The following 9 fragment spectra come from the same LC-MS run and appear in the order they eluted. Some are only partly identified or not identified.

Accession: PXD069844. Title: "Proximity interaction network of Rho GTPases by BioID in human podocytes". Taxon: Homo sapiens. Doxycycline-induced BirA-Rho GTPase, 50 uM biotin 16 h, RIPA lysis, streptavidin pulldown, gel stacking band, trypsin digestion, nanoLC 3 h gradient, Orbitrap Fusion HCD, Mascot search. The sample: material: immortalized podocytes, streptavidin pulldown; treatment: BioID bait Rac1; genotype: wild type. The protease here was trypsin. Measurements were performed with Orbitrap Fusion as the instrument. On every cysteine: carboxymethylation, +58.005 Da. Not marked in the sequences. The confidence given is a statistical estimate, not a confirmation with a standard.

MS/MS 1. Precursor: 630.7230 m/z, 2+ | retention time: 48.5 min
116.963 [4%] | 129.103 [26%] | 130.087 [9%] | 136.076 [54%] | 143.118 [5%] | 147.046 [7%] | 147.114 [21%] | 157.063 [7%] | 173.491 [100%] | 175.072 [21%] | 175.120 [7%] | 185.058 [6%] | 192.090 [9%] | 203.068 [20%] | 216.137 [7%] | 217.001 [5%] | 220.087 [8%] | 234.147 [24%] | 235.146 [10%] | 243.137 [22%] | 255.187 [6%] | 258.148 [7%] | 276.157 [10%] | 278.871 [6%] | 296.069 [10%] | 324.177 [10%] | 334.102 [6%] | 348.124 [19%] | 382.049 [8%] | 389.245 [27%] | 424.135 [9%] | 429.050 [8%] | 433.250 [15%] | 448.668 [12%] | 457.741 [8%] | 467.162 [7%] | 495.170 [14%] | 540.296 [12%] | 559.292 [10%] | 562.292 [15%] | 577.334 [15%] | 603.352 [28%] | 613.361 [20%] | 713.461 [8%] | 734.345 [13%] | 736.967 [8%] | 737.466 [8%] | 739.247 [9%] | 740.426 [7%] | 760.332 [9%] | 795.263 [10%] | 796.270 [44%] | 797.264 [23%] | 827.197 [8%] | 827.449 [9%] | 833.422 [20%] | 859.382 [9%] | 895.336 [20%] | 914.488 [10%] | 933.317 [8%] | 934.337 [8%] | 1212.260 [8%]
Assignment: unidentified

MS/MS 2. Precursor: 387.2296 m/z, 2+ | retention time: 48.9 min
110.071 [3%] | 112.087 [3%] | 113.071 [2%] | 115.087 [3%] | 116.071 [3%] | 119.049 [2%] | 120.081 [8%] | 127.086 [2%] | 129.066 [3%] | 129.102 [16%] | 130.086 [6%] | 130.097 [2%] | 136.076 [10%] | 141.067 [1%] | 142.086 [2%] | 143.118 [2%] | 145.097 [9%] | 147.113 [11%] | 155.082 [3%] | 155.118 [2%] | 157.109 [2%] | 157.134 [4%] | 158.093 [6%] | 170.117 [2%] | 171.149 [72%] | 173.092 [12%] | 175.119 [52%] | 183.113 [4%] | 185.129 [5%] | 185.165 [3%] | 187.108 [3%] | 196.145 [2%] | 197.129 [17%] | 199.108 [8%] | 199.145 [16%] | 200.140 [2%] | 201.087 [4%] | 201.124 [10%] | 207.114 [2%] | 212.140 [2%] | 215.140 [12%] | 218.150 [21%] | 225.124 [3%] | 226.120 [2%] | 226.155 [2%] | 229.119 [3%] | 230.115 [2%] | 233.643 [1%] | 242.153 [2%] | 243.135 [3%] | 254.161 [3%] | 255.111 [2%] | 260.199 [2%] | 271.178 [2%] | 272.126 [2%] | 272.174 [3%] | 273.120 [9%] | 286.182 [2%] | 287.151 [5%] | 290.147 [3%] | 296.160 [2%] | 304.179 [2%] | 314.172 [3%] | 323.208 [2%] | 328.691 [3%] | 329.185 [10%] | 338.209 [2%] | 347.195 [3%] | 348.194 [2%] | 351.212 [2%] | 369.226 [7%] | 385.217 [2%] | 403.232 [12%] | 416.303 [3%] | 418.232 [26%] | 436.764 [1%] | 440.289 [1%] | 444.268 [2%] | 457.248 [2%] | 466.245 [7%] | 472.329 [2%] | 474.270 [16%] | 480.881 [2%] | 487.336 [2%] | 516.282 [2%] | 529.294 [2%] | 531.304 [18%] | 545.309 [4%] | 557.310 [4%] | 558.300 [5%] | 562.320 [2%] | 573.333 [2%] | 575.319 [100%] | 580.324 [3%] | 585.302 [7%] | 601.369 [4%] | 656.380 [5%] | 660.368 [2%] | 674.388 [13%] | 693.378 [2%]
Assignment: VVTALDR
Confidence: fairly high
Calculated mass: 772.4443 Da
Cleavages seen: 6 of 6
Fragment matches: 112.087 [imm(R-NH3)] | 145.097 [TA-CO internal] | 155.082 [TA-H2O internal] | 157.109 [y1-H2O] | 157.134 [AL-CO internal] | 158.093 [y1-NH3] | 171.149 [a2] | 173.092 [TA internal] | 175.119 [y1] | 183.113 [VT-H2O internal] | 185.129 [AL internal] | 199.145 [b2] | 201.124 [VT internal] | 229.119 [LD internal] | 273.120 [y2-NH3] | 290.147 [y2] | 328.691 [y6-H2O++] | 329.185 [y6-NH3++] | 385.217 [y3-H2O] | 403.232 [y3] | 457.248 [y4-NH3] | 474.270 [y4] | 557.310 [y5-H2O] | 575.319 [y5] | 656.380 [y6-H2O] | 674.388 [y6]

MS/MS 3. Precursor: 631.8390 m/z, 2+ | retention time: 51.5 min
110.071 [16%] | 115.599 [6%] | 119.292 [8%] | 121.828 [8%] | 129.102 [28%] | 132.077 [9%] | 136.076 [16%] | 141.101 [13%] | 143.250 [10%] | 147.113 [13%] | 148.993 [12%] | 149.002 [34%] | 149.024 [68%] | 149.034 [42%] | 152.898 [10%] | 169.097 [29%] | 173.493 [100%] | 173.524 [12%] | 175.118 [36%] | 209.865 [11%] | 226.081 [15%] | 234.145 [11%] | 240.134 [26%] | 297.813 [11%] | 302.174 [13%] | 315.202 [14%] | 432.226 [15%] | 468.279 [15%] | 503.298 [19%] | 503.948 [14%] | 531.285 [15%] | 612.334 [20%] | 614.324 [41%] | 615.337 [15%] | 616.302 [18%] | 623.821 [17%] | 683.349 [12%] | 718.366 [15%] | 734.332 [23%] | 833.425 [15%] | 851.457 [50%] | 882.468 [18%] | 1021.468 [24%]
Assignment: unknown

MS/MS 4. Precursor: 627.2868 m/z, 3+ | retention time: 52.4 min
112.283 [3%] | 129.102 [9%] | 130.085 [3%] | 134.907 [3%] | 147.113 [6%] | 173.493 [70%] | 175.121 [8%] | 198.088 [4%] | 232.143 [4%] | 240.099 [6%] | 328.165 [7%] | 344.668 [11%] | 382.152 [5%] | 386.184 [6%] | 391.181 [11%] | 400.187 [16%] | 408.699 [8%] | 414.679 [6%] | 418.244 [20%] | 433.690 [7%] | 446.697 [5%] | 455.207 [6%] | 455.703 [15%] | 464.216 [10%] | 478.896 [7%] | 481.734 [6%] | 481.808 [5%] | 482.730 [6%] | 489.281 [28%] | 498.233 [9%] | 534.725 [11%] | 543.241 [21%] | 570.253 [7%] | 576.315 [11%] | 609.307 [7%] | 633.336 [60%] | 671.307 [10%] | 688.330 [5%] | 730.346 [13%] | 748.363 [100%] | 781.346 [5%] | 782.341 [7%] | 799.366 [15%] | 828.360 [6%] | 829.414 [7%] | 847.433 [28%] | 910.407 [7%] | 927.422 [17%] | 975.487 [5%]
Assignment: no peptide assigned

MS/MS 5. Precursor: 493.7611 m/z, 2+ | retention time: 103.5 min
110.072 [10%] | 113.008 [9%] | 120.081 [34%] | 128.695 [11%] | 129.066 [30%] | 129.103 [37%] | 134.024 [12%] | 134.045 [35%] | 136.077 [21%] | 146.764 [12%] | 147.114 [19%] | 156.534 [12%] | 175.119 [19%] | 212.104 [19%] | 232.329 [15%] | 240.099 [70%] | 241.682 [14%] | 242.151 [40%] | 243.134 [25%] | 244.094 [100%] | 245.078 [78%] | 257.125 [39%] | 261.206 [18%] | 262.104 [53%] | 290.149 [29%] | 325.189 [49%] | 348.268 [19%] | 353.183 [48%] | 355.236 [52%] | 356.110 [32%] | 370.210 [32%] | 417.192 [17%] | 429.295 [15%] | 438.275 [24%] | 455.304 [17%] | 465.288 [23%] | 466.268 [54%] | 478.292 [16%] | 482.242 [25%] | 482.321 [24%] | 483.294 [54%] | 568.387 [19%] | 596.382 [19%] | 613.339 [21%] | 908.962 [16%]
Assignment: unidentified

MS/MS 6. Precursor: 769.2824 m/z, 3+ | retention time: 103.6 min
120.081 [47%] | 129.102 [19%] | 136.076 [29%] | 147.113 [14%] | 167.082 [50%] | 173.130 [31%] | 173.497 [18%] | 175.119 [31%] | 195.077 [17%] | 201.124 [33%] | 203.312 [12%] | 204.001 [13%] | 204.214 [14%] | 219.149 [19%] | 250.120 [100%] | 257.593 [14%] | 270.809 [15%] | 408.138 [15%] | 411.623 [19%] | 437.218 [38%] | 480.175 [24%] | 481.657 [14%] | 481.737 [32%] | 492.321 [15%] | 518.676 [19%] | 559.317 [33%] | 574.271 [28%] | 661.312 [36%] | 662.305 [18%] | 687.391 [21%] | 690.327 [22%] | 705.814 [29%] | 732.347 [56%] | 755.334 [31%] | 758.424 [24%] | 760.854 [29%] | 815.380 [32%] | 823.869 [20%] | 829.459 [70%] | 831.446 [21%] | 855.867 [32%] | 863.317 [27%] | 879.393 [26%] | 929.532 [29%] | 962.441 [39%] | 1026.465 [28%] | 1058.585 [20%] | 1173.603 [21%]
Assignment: unknown

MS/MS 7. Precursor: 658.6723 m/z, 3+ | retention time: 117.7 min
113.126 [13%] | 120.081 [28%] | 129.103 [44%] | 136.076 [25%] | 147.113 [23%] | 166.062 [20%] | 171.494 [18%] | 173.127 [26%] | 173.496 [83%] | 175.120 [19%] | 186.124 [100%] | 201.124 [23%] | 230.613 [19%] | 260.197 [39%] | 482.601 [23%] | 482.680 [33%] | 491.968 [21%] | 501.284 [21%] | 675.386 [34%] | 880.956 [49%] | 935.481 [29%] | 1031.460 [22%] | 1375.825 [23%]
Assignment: unidentified

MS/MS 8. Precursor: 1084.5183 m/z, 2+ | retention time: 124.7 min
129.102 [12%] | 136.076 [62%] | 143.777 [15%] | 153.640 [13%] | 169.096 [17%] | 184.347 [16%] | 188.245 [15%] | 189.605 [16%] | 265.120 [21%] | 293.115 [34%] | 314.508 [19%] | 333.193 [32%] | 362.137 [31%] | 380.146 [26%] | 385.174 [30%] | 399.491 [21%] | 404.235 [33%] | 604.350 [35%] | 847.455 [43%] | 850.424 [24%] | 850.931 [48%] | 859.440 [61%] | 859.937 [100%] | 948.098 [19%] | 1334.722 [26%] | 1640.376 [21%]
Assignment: YEEELEINDFPQTARWK
Confidence: low
Fragment matches: 129.102 [y1-H2O] | 136.076 [imm(Y)] | 265.120 [a2] | 293.115 [b2] | 333.193 [y2]

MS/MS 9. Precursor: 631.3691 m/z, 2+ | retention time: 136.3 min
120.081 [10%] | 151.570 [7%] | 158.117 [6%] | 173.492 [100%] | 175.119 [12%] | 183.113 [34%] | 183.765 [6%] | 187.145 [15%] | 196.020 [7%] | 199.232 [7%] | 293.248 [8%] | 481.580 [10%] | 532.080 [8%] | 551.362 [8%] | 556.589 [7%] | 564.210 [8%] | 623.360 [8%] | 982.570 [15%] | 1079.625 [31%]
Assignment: HKIMLPPRNR
Confidence: low
Fragment matches: 175.119 [y1] | 623.360 [b5]